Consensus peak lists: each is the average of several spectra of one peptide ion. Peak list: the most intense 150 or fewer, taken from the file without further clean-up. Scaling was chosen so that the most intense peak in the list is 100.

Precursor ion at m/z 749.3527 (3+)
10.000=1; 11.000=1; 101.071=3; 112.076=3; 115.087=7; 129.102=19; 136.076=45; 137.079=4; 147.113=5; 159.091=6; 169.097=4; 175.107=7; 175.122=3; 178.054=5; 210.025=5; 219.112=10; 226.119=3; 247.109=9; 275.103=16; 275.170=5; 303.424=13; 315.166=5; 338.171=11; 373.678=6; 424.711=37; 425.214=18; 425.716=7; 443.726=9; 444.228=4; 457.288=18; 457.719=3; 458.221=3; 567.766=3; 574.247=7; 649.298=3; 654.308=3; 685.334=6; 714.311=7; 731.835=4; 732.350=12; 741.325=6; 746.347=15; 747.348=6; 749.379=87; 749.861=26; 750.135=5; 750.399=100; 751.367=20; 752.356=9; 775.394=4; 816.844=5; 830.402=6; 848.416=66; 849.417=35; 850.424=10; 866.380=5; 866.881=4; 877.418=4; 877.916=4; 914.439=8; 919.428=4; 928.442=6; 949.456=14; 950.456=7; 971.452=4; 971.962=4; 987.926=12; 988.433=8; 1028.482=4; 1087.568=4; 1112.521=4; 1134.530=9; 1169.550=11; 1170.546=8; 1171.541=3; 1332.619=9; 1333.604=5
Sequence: VKAQGN(deam)M(ox)PAYGYTPPYTDGAK
Assignment confidence: 0.99
Also possible: none found
Chemical formula: C100H148N24O33S | Matched intensity: 47% | Protein: Periplasmic oligopeptide-binding protein OppA (oppA, P23843) | Protein's organism: Escherichia coli
Assigned peaks: 101.071 imm Q, 129.102 y1-H2O, 136.076 imm Y, 137.079 imm Y 13C, 147.113 y1, 169.097 internal-PA, 275.170 y3, 373.678 b7^2+, 424.711 y8^2+, 425.214 y8^2+ 13C, 425.716 y8^2+ 13C2, 457.719 b9^2+, 458.221 b9^2+ 13C, 567.766 b11^2+, 574.247 internal-PPYTD, 649.298 b12^2+, 654.308 y6, 746.347 b7, 747.348 b7 13C, 751.367 y7, 830.402 y8-H2O, 848.416 y8, 849.417 y8 13C, 850.424 y8 13C2, 914.439 b9, 949.456 y9, 950.456 y9 13C, 1112.521 y10, 1134.530 b11, 1169.550 y11, 1170.546 y11 13C, 1171.541 y11 13C2, 1332.619 y12, 1333.604 y12 13C

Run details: organism=Escherichia coli. Which fragmentation method? HCD.